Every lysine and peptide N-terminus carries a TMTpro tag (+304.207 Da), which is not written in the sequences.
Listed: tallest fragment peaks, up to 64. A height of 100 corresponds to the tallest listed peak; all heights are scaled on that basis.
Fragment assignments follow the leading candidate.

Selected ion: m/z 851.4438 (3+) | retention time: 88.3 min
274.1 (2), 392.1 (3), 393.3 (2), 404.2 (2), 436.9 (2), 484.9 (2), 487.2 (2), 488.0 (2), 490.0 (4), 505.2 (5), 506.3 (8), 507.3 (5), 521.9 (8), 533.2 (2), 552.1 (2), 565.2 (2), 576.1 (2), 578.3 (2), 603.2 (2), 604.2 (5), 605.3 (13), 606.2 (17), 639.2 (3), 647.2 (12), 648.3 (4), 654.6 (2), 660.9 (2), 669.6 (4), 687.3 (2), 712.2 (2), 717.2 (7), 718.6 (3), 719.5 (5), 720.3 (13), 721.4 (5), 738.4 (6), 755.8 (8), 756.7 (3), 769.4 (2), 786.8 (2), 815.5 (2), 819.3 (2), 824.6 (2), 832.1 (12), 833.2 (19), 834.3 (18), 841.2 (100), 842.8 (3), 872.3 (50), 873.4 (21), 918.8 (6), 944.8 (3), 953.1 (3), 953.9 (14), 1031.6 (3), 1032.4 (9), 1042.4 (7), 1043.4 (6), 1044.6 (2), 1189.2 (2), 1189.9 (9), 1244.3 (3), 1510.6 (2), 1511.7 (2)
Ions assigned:
* 490.0 = y4
* 717.2 = y6
* 1042.4 = y9
* 521.9 = y9^2
* 1244.3 = y11
* 841.2 = y15^2
* 953.9 = y17^2
* 647.2 = b3
* 872.3 = b5
* 1510.6 = b11
* 755.8 = b11^2
* 1032.4 = b16^2
* 1189.9 = b19^2
* 832.1 = y15-18^2
* 648.3 = b3 isotope
* 873.4 = b5 isotope
First choice: NLDPQPPIEDSPEVNITDVR
Confidence: firm
Mods: only the fixed ones
Elemental formula: C104[13C]7H179N27[15N]2O39
Theoretical neutral mass: 2551.3091 Da
Share of listed intensity explained: 57%
Precursor neutral mass: 2551.310 Da
Order not shown by the fragments: N1-D3, P4-Q5, P6-E9, D10-S11, P12-V14, N15-I16, T17-V19

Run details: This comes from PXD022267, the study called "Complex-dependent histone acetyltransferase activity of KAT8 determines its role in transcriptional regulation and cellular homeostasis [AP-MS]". The biological material was derived from Homo sapiens. Recorded for this sample: strain: THP-1; material: cells, anti-FLAG immunoprecipitate; treatment: anti-FLAG pull-down; mixed bait: parental, FLAG-KANSL2, FLAG-KANSL3, FLAG-KAT8. The digestion used trypsin. The instrument in this experiment was Orbitrap Fusion Lumos; ions were fragmented by CID. The fragment scans are low resolution (about ±0.5 m/z).